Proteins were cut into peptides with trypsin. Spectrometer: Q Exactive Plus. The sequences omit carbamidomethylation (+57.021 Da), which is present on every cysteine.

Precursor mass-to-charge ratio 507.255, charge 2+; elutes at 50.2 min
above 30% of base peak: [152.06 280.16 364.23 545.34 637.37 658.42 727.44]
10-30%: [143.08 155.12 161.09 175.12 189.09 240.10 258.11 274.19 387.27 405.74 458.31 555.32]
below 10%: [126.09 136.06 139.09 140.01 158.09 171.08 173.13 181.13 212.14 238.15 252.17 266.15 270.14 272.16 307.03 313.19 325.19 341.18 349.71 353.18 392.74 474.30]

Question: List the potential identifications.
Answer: STS[Phospho]LSALVR
Match confidence: very high, 99%

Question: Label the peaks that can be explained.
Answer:
545.34 → y5
364.23 → y7-H3PO4^2+
727.44 → y7-H3PO4
658.42 → y6
175.12 → y1
458.31 → y4
387.27 → y3
161.09 → a2
189.09 → b2
258.11 → b3-H3PO4
274.19 → y2
171.08 → b2-H2O
272.16 → internal LSA
158.09 → y1-NH3